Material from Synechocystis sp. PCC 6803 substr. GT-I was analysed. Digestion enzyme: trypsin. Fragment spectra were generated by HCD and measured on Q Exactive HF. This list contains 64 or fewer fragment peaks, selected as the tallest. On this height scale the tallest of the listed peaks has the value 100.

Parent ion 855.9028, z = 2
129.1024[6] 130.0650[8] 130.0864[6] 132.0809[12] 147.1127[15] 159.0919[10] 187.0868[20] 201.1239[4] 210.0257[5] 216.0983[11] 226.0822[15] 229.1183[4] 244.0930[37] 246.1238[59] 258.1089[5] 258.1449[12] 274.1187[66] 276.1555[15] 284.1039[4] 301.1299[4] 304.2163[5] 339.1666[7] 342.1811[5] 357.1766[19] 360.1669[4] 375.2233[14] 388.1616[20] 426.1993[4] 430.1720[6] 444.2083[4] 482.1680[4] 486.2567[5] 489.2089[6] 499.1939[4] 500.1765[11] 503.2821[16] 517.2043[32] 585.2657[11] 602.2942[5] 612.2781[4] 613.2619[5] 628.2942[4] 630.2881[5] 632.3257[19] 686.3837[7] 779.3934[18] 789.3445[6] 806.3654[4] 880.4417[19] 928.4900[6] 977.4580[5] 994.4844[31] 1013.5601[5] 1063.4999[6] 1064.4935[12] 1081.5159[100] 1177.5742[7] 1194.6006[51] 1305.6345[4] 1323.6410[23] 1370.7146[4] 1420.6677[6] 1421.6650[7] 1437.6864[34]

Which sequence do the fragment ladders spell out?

Taking the precursor at m/z 855.9028 with its charge of 2+, we get a neutral mass of 1709.791 Da.

y ions in order from the C-terminus, measured from water plus a proton (19.018):
y1 147.1127: +128.0949 = K
y2 276.1555: +129.0428 = E
y3 375.2233: +99.0678 = V
y4 503.2821: +128.0588 = Q
y5 632.3257: +129.0436 = E
y6 779.3934: +147.0677 = F
y7 880.4417: +101.0483 = T
y8 994.4844: +114.0427 = N
y9 1081.5159: +87.0315 = S
y10 1194.6006: +113.0847 = L/I
y11 1323.6410: +129.0404 = E
y12 1437.6864: +114.0454 = N
Delta mass, final y ion to intact peptide (MH+): 273.11 = tentatively C(+57.02) + L/I, or S + W, order unknown

The b series is read from the N-terminus and starts from a proton (1.007):
b2 274.1187: +273.1114 = tentatively C(+57.02) + L/I, or S + W, order unknown
b3 388.1616: +114.0429 = N
b4 517.2043: +129.0427 = E
b5 630.2881: +113.0838 = L/I

These steps get as far as [273.1114 Da]NELSNTFEQVEK, leaving the gaps open. Mass does not tell L from I, so L stands for either.

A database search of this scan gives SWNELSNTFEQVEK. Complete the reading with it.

SW accounts for the 273.1114 gap (calc. 273.111).
The peptide's calculated mass is 1709.790 Da.

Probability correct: 0.99
Peak assignments:
y9+ 1081.5159
b2+ 274.1187
a2+ 246.1238
y10+ 1194.6006
int NE 244.0930
y12+ 1437.6864
b4+ 517.2043
y8+ 994.4844
y11+ 1323.6410
b3+ 388.1616
int NEL 357.1766
y7+ 880.4417
y5+ 632.3257
y6+ 779.3934
y4+ 503.2821
y2+ 276.1555
y1+ 147.1127
int NE-H2O 226.0822
y3+ 375.2233
y9-NH3+ 1064.4935
y2-H2O+ 258.1449
int NT 216.0983
b4-NH3+ 500.1765
imm. W 159.0919
int NEL-H2O 339.1666
y10-NH3+ 1177.5742
y12-NH3+ isotope 1421.6650
y1-H2O+ 129.1024
y12-NH3+ 1420.6677
y9-H2O+ 1063.4999
int WNE 430.1720
y1-NH3+ 130.0864
a4+ 489.2089
a5+ 602.2942
b5-NH3+ 613.2619
y8-NH3+ 977.4580
y4-NH3+ 486.2567
b5+ 630.2881
int EQ 258.1089
y11-H2O+ 1305.6345
int WN 301.1299
b5-H2O+ 612.2781
int NELS 444.2083
a3+ 360.1669
b4-H2O+ 499.1939
int VE 229.1183
int LS 201.1239